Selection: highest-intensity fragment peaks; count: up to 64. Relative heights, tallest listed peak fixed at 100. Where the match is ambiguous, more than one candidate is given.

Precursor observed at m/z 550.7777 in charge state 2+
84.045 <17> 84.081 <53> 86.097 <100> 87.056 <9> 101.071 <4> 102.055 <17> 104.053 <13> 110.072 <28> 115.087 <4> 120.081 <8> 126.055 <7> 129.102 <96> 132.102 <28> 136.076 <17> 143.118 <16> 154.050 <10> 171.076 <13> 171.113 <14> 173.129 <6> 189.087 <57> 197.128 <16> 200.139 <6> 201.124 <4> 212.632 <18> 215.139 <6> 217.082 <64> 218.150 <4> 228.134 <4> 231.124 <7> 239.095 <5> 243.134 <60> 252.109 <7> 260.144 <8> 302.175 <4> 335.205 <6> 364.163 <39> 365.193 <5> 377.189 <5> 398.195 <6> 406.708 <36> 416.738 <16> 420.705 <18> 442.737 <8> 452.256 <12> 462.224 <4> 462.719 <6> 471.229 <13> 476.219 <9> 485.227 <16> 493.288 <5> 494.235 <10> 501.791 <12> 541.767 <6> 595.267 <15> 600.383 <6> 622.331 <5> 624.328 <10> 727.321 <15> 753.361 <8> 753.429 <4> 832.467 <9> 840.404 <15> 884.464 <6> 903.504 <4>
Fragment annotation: 132.102 [y1+ +L], 753.429 [y6+], 884.464 [y7+ +M], 442.737 [y7++], 217.082 [b2+ +SE], 476.219 [b4+ +MK], 727.321 [b6+ +HN], 364.163 [b6++], 840.404 [b7+ +L], 420.705 [b7++], 485.227 [b8++ +E], 243.134 [y2-H2O+], 595.267 [b5-H2O+], 189.087 [a2+], 541.767 [prec-H2O++], 200.139 [int NL-CO], 228.134 [int NL], 252.109 [int HN], 260.144 [int MK], 365.193 [int HNL], 493.288 [int KHNL], 494.235 [int HNLE], 84.045 [immonium E-H2O], 84.081 [immonium K-NH3], 86.097 [immonium L/I], 87.056 [immonium N], 102.055 [immonium E], 104.053 [immonium M], 110.072 [immonium H]
Ranked matches:
1. SEMKHNLEL (prob. 0.99)
Modifications: none
Share of listed intensity explained: 60%
Protein: MYND-type zinc finger-containing chromatin reader ZMYND8 (ZMYND8, Q9ULU4)
Location: 979-987
Protein's organism: Homo sapiens

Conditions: Material from Homo sapiens was analysed. The samples were not digested with a protease. Spectra were acquired by HCD fragmentation; the instrument was Q Exactive HF.